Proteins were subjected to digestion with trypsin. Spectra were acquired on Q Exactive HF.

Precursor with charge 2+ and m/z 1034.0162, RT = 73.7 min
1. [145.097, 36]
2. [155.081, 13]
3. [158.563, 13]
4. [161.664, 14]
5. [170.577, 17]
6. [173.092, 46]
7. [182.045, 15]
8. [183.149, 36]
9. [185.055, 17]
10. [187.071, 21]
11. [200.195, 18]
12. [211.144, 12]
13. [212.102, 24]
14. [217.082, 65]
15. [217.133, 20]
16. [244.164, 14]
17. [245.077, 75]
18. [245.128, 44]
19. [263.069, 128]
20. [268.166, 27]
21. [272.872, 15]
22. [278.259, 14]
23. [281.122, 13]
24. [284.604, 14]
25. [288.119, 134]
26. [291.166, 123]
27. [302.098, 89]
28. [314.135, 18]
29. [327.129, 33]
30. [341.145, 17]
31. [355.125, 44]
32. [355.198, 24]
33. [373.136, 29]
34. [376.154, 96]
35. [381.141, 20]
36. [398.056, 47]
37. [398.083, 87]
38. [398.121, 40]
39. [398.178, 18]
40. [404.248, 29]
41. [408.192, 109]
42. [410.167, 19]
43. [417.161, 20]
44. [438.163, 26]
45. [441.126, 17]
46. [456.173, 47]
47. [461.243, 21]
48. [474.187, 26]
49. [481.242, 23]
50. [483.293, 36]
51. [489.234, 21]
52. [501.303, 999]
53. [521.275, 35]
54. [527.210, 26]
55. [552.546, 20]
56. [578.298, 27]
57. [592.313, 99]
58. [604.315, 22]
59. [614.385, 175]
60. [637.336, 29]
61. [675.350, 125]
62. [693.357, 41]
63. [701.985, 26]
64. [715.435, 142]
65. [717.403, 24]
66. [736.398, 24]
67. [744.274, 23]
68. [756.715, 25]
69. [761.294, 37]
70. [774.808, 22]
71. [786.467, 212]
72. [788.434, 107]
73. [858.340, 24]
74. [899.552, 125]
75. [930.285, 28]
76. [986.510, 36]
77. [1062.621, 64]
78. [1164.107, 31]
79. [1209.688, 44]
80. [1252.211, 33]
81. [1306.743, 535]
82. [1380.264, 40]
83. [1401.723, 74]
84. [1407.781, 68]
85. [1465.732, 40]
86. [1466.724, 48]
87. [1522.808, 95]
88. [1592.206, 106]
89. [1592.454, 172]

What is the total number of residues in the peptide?
It has 20 residues.

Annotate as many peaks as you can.
291.17 y3, 404.25 y4, 501.30 y5, 614.39 y6, 715.44 y7, 786.47 y8, 899.55 y9, 1062.62 y10, 1209.69 y11, 1306.74 y12, 1407.78 y13, 1522.81 y14, 173.09 b2, 288.12 b3, 417.16 b4, 474.19 b5, 761.29 b8, 858.34 b9, 483.29 y5-H2O, 788.43 y15-H2O²⁺, 155.08 b2-H2O, 456.17 b5-H2O, 527.21 b6-H2O, 145.10 a2, 183.15 internal-LP-CO, 187.07 internal-AD, 211.14 internal-LP, 217.08 internal-DT, 217.13 internal-PF-CO, 245.08 internal-DE, 245.13 internal-PF, 268.17 internal-PIG, 302.10 internal-DEG, 314.14 internal-DTP, 355.20 internal-PIGS, 373.14 internal-ADEG, 408.19 internal-PFY, 521.28 internal-PFYL, 592.31 internal-PFYLA, 693.36 internal-PFYLAT

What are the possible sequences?
TADEGADTPFYLATLPIGSK (99%)

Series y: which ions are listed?
y3, y4, y5, y6, y7, y8, y9, y10, y11, y12, y13 and y14.

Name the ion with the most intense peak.
m/z 501.303 represents y5, namely the last 5 residues (PIGSK), charge 1+.